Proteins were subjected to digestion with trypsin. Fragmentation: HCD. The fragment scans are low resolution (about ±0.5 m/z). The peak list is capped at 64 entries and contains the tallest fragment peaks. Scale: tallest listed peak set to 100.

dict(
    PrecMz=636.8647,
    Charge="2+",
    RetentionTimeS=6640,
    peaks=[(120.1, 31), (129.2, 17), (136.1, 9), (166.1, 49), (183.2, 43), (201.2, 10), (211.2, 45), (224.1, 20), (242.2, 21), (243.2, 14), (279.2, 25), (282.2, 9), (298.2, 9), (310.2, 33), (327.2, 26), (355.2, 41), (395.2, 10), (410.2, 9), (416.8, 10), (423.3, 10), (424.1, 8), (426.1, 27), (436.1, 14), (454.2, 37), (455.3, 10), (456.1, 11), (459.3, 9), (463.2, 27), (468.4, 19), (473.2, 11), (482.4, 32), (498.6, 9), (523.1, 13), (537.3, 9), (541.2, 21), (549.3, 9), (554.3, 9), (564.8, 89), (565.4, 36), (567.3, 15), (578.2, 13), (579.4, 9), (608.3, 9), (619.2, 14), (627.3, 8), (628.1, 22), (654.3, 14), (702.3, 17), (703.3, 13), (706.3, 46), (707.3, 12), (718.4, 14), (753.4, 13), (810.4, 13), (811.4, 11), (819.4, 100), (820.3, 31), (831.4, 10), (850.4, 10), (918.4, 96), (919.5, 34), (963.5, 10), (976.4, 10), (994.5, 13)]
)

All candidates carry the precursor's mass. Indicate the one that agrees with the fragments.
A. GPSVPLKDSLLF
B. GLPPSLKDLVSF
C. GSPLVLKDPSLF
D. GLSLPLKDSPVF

Option C. Per candidate, the matched b and y ions number 6 for A, 5 for B, 18 for C and 6 for D.

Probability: 0.99
Peaks accounted for: 120.1: Imm-F; 166.1: y1; 224.1: b3-H2O; 242.2: b3; 279.2: y2; 327.2: a4; 355.2: b4; 410.2: y7 2+; 436.1: b5-H2O; 454.2: b5; 455.3: b5 M+1; 463.2: y4; 549.3: b6-H2O; 564.8: y10 2+; 567.3: b6; 578.2: y5; 608.3: y11 2+; 628.1: precursor-H2O 2+; 706.3: y6; 707.3: y6 M+1; 810.4: b8; 819.4: y7; 820.3: y7 M+1; 918.4: y8; 919.5: y8 M+1; 976.4: b10-H2O; 994.5: b10